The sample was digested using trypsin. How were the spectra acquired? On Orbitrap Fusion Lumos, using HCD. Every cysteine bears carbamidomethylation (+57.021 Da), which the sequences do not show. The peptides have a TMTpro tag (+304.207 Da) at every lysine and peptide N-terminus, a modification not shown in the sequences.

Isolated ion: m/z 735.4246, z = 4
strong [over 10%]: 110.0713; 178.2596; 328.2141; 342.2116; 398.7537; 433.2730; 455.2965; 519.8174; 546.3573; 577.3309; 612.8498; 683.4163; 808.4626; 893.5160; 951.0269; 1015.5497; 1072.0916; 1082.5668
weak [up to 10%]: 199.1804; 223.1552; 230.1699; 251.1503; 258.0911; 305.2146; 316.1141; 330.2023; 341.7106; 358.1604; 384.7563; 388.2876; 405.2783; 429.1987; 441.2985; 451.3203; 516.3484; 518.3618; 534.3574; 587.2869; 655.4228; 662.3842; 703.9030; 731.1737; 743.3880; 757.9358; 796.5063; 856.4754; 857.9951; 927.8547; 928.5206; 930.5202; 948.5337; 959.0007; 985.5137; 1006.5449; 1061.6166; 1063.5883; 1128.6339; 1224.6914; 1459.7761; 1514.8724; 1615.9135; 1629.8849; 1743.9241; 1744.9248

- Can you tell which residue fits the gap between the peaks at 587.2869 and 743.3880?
  Peak-to-peak difference 156.1011; matches arginine (R), residue mass 156.1011.

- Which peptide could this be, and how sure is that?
  QLHLLEDAVTKPELRPCPTL (secure)

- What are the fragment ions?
  imm H = 110.0713 | int(LH-CO) = 223.1552 | int(LH) = 251.1503 | int(PC) = 258.0911 | cleaved tag = 305.2146 | int(EDA) = 316.1141 | y3+ = 330.2023 | b3++ = 342.2116 | int(LED) = 358.1604 | b4++ = 398.7537 | a1+ = 405.2783 | int(LEDA) = 429.1987 | b1+ = 433.2730 | b5++ = 455.2965 | int(TK-H2O) = 516.3484 | a2+ = 518.3618 | b6++ = 519.8174 | int(TK) = 534.3574 | b2+ = 546.3573 | b7++ = 577.3309 | y5+ = 587.2869 | b8++ = 612.8498 | a3+ = 655.4228 | b9++ = 662.3842 | b3+ = 683.4163 | b10-H2O++ = 703.9030 | y6+ = 743.3880 | y10++ = 757.9358 | b4+ = 796.5063 | y11++ = 808.4626 | y7+ = 856.4754 | y12++ = 857.9951 | y13++ = 893.5160 | y14++ = 951.0269 | y8+ = 985.5137 | y15-H2O++ = 1006.5449 | y15++ = 1015.5497 | y16-NH3++ = 1063.5883 | y16++ = 1072.0916 | y9+ = 1082.5668 | y17++ = 1128.6339 | b8+ = 1224.6914 | y10+ = 1514.8724 | y11+ = 1615.9135

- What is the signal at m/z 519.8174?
  At m/z 519.8174: b6++, corresponding to the first 6 residues (QLHLLE), charge 2+.

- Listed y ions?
  y3, y5, y6, y7, y8, y9, y10, y11, y12, y13, y14, y15, y16 and y17.

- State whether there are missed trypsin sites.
  No, none.